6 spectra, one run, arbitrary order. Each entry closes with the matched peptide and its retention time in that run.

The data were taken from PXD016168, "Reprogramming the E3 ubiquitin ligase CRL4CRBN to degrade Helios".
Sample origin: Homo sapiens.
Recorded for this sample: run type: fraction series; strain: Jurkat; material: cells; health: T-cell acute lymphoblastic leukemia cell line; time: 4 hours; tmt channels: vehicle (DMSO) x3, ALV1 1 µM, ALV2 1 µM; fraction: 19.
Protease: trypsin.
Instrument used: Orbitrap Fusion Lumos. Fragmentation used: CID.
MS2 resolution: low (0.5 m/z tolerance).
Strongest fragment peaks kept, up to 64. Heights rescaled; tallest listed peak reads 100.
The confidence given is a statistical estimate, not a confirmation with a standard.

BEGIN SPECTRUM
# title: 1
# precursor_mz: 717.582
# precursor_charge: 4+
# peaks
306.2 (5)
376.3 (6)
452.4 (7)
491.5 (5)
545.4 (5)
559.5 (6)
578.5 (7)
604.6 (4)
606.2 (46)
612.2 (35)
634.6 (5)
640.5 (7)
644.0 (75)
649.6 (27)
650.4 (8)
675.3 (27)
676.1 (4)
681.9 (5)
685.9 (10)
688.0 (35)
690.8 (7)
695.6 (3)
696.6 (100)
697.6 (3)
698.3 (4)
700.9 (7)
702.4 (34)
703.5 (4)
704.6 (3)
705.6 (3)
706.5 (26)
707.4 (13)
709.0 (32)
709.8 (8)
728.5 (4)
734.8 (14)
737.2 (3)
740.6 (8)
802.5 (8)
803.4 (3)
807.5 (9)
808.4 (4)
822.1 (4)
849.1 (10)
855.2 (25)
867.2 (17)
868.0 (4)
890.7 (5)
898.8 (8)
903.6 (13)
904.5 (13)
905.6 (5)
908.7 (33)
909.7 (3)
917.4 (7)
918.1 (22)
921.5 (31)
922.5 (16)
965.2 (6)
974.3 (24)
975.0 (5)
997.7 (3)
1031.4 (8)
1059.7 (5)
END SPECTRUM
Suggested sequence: [+229.1629]-VQHC[+57.0215]HYC[+57.0215]GGSGMETINTGPFVMR [0.99]
Fragment matches: 306.2 -> y2, 612.2 -> b14+++, 649.6 -> y5, 650.4 -> y5 13C, 688.0 -> b16+++, 706.5 -> y6, 707.4 -> y6 13C, 740.6 -> b18+++, 802.5 -> b12++, 807.5 -> y7, 808.4 -> y7 13C, 855.2 -> b21+++, 867.2 -> b13++, 903.6 -> y8-H2O, 908.7 -> b14-H2O++, 921.5 -> y8, 922.5 -> y8 13C, 974.3 -> b15++
RT (min): 89.9

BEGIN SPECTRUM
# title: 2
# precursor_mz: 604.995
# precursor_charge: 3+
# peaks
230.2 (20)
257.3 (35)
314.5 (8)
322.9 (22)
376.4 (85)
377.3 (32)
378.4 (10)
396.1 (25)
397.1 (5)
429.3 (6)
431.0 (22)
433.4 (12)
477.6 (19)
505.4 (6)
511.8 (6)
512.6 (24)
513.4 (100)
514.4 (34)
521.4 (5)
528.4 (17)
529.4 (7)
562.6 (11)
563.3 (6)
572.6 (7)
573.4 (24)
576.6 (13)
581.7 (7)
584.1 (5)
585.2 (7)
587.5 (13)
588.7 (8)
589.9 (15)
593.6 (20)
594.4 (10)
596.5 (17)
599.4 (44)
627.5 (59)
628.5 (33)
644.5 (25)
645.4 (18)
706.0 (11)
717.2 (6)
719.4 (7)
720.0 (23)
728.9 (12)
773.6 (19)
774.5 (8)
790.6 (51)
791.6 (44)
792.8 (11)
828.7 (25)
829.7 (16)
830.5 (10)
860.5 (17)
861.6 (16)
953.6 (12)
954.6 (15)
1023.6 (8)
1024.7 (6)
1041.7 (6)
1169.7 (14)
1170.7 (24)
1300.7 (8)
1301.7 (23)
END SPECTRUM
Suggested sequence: [+229.1629]-AQVVYYSEMHK[+229.1629] [0.99]
Fragment matches: 257.3 -> y2++, 322.9 -> y3++, 376.4 -> y1, 429.3 -> b2, 431.0 -> y5++, 477.6 -> b6++, 512.6 -> y6++, 513.4 -> y2, 514.4 -> y2 13C, 528.4 -> b3, 529.4 -> b3 13C, 576.6 -> b8-H2O++, 599.4 -> p-H2O+++, 627.5 -> b4, 644.5 -> y3, 719.4 -> b10++, 773.6 -> y4, 774.5 -> y4 13C, 790.6 -> b5, 860.5 -> y5, 953.6 -> b6, 1023.6 -> y6, 1024.7 -> y6 13C, 1169.7 -> b8, 1300.7 -> b9
RT (min): 74.4

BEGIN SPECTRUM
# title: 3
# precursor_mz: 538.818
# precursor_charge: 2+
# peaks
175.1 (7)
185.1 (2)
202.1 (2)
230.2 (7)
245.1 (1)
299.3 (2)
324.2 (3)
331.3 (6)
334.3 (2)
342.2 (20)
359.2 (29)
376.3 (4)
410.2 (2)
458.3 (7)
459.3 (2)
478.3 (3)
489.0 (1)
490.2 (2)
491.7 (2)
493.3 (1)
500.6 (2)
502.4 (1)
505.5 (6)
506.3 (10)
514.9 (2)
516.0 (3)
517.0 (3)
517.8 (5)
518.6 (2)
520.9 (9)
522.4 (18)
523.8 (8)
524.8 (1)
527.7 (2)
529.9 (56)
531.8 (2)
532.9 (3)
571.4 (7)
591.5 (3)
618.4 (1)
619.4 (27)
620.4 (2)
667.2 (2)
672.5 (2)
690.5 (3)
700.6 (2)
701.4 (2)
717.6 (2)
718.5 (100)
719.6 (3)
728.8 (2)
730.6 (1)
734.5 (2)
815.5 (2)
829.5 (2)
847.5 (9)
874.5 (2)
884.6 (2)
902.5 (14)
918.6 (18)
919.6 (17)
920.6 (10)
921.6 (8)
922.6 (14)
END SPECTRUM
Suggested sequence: [+229.1629]-EFLVPSR [0.99]
Fragment matches: 175.1 -> y1, 331.3 -> a1, 342.2 -> y3-NH3, 359.2 -> y3 or b1, 458.3 -> y4, 459.3 -> y4 13C, 478.3 -> a2, 506.3 -> b2, 529.9 -> p-H2O++, 571.4 -> y5, 591.5 -> a3, 619.4 -> b3, 620.4 -> b3 13C, 690.5 -> a4, 718.5 -> y6, 719.6 -> y6 13C, 815.5 -> b5, 884.6 -> b6-H2O, 902.5 -> b6
RT (min): 72.6

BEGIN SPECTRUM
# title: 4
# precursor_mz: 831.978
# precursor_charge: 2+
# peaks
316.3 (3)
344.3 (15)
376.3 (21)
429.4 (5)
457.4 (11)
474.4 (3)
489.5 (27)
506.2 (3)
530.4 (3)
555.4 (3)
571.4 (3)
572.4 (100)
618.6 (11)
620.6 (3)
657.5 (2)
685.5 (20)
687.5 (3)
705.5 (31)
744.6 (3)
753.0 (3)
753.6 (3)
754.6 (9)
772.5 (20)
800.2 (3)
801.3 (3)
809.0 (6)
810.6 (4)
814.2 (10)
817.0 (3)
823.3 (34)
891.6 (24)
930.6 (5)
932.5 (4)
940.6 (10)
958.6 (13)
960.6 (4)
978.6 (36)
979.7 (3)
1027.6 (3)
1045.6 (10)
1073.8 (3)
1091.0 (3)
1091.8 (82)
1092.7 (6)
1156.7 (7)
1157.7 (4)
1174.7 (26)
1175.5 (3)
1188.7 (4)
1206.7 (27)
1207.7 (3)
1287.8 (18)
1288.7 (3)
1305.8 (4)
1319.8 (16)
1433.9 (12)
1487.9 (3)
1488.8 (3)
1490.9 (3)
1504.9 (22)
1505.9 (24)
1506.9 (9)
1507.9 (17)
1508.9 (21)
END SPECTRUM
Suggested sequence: [+229.1629]-NLDLSWSELK[+229.1629] [0.99]
Fragment matches: 316.3 -> a1, 344.3 -> b1, 376.3 -> y1, 429.4 -> a2, 457.4 -> b2, 489.5 -> y2, 555.4 -> b3-NH3, 572.4 -> b3, 618.6 -> y3, 657.5 -> a4, 685.5 -> b4, 687.5 -> y4-H2O, 705.5 -> y4, 754.6 -> b5-H2O, 772.5 -> b5, 823.3 -> p-H2O++, 891.6 -> y5, 930.6 -> a6, 940.6 -> b6-H2O, 958.6 -> b6, 960.6 -> y6-H2O, 978.6 -> y6, 979.7 -> y6 13C, 1027.6 -> b7-H2O, 1045.6 -> b7, 1073.8 -> y7-H2O, 1091.8 -> y7, 1092.7 -> y7 13C, 1156.7 -> b8-H2O, 1174.7 -> b8, 1175.5 -> b8 13C, 1188.7 -> y8-H2O, 1206.7 -> y8, 1207.7 -> y8 13C, 1287.8 -> b9, 1288.7 -> b9 13C, 1319.8 -> y9
RT (min): 174.4

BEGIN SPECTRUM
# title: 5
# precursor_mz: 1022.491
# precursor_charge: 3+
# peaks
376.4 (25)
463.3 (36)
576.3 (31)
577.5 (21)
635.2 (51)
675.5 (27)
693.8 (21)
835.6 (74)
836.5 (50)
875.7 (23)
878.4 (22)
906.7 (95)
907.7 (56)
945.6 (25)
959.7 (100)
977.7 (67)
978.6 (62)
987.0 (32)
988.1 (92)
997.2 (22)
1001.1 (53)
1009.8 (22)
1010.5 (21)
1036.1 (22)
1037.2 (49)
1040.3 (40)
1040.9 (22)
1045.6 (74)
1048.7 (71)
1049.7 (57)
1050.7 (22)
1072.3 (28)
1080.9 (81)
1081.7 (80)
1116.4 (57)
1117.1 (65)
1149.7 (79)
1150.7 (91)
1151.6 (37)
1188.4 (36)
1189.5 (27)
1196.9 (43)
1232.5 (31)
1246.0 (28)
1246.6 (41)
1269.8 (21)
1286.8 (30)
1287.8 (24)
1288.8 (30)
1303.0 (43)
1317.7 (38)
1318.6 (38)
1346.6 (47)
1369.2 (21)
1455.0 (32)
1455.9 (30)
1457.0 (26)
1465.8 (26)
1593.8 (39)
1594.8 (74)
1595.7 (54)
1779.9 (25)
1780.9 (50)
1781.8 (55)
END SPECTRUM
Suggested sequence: [+229.1629]-TSGEGGC[+57.0215]FYEFEWHTAAAC[+57.0215]VLSK[+229.1629] [0.99]
Fragment matches: 376.4 -> y1, 463.3 -> y2, 576.3 -> y3, 675.5 -> y4, 835.6 -> y5, 836.5 -> y5 13C, 878.4 -> b7, 906.7 -> y6, 907.7 -> y6 13C, 977.7 -> y7, 1009.8 -> b15++, 1036.1 -> b16-H2O++, 1048.7 -> y8, 1049.7 -> y8 13C, 1080.9 -> b17++, 1116.4 -> b18++, 1149.7 -> y9, 1188.4 -> b9, 1189.5 -> b9 13C, 1246.0 -> b20++, 1269.8 -> y10-NH3, 1286.8 -> y10, 1287.8 -> y10 13C, 1317.7 -> b10, 1318.6 -> b10 13C, 1593.8 -> b12, 1779.9 -> b13
RT (min): 187.3

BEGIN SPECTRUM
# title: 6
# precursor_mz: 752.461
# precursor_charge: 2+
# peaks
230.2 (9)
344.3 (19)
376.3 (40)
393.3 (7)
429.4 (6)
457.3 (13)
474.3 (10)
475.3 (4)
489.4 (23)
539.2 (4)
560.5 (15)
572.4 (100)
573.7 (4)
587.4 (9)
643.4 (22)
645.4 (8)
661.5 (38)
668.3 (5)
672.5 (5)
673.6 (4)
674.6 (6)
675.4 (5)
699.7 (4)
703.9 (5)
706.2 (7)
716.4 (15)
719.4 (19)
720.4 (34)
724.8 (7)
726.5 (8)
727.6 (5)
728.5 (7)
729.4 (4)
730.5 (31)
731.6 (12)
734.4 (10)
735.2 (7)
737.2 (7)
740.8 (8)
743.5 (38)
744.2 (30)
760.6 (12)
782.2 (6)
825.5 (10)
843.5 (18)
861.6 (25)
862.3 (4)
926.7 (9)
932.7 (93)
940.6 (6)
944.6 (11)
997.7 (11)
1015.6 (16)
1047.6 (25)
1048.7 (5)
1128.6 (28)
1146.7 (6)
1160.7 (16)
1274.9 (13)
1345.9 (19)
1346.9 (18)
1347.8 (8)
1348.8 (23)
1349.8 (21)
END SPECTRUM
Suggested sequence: [+229.1629]-NLDATVTALK[+229.1629] [0.99]
Fragment matches: 344.3 -> b1, 376.3 -> y1, 429.4 -> a2, 457.3 -> b2, 489.4 -> y2, 560.5 -> y3, 572.4 -> b3, 643.4 -> b4, 661.5 -> y4, 716.4 -> a5, 726.5 -> b5-H2O, 727.6 -> b5-H2O 13C, 743.5 -> p-H2O++, 760.6 -> y5, 825.5 -> b6-H2O, 843.5 -> b6, 861.6 -> y6, 926.7 -> b7-H2O, 932.7 -> y7, 944.6 -> b7, 997.7 -> b8-H2O, 1015.6 -> b8, 1047.6 -> y8, 1048.7 -> y8 13C, 1128.6 -> b9, 1160.7 -> y9
RT (min): 115.2